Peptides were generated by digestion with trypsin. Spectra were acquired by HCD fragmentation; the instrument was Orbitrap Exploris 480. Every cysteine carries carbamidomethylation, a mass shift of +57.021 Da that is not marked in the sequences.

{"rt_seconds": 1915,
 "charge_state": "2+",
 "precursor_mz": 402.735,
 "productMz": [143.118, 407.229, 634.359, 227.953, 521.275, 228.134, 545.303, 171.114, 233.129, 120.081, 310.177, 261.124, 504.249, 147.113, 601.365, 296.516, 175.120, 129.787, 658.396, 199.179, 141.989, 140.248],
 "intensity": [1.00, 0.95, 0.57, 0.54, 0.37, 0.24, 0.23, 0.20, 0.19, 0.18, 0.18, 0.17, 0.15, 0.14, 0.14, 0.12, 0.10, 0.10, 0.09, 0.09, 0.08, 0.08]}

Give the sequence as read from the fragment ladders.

The neutral mass calculated from the precursor m/z 402.735 and charge 2+ is 803.455 Da.

y series, C-terminal residue first, counted from water plus a proton (19.018):
y1 147.113: +128.095 = K
y2 310.177: +163.064 = Y
y3 407.229: +97.052 = P
y4 521.275: +114.046 = N
y5 634.359: +113.084 = L/I
Beyond the last y ion, up to the whole peptide (MH+): 170.10 = a gap (could be A + V, or G + L/I, in either order)

Result: {170.10}LNPYK, incomplete where a mass is shown. Any L could be I.

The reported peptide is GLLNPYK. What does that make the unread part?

170.10 = GL (calculated 170.106)
Peptide mass: 803.454 Da (calculated).

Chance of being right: 0.90
Also possible: GILNPYK (0.10)
Peak assignments under the best match: 143.118 -> a2 | 407.229 -> y3 | 634.359 -> y5 | 521.275 -> y4 | 228.134 -> internal LN | 171.114 -> b2 | 233.129 -> internal PY-CO | 310.177 -> y2 | 261.124 -> internal PY | 504.249 -> y4-NH3 | 147.113 -> y1